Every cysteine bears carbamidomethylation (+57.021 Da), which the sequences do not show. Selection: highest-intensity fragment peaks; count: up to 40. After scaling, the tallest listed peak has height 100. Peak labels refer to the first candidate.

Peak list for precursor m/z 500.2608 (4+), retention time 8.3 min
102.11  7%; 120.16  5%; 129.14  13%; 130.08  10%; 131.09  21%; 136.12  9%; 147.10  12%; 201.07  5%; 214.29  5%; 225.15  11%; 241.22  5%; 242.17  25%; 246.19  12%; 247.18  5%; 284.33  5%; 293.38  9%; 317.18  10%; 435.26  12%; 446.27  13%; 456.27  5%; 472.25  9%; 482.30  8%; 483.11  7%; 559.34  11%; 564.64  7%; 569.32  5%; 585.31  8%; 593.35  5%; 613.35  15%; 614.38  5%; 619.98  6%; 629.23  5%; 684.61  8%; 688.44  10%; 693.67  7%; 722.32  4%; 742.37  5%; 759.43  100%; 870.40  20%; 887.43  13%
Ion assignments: 147.10 y1+ +K; 246.19 y2+ +V; 446.27 y4+ +AE; 593.35 y5+ +F; 722.32 y6+ +E; 564.64 y9++ +YNK; 693.67 y11++ +EE; 613.35 b5+; 742.37 b6+ +E; 129.14 y1-H2O+; 619.98 y10-H2O++; 482.30 b4-H2O+; 242.17 a2+; 472.25 a4+; 585.31 b14+++ or a5+; 120.16 imm F; 136.12 imm Y; 614.38 b5+ isotope
Best match: LRETLEEYNKEFAEVK 0.99
Mods: none
Elemental formula: C89H140N22O30
Calculated monoisotopic mass: 1997.0106 Da
Measured neutral mass: 1997.014 Da
Order taken from the database: L1-L5, Y8-K10, A13-E14

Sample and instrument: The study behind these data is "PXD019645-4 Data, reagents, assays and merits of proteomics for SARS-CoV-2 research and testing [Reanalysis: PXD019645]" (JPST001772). Digestion enzyme: trypsin. Spectrometer: Orbitrap Fusion Lumos. Low-resolution MS/MS; allow 0.5 m/z on fragment masses.